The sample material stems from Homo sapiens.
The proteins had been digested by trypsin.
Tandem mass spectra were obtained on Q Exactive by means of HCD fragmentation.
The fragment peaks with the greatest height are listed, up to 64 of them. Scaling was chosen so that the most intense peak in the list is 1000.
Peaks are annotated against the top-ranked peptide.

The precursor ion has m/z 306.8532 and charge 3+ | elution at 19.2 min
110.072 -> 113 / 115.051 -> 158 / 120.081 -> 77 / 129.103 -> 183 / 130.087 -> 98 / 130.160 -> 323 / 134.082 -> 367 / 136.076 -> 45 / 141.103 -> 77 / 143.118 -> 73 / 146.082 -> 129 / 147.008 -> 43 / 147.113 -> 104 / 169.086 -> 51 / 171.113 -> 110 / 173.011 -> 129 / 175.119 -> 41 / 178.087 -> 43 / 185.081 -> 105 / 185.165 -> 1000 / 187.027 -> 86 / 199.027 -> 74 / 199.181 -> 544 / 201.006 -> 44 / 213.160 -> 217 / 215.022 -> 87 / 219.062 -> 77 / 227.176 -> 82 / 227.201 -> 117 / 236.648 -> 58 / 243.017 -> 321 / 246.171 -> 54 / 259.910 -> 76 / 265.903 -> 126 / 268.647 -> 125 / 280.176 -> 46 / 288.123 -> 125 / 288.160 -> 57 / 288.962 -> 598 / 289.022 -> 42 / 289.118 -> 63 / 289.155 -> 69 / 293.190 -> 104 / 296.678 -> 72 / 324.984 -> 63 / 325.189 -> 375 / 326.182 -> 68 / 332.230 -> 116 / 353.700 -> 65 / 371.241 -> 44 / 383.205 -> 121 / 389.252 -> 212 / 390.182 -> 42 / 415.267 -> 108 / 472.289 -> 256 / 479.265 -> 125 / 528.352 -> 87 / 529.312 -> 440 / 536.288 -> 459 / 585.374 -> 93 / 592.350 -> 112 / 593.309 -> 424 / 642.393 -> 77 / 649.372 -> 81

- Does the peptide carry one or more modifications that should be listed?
  Yes, it has oxidation on M5 and a diglycine remnant of ubiquitin on K6.

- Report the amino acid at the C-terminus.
  The residue is lysine (K).

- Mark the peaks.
  y1-H2O 129.10, y1-NH3 130.09, y1 147.11, a2 185.17, b2 213.16, y3-CH4SO²⁺ 236.65, y3²⁺ 268.65, y5²⁺ 353.70, y2-H2O 371.24, y2 389.25, y3-CH4SO 472.29, y4-CH4SO 529.31, y3 536.29, y4 593.31, y5-CH4SO 642.39

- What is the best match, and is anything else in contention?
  {"VLLGM[Oxidation]K[GG]K": 0.99}

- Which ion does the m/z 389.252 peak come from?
  You are looking at y2 at m/z 389.252, which corresponds to the last 2 residues (KK), charge 1+.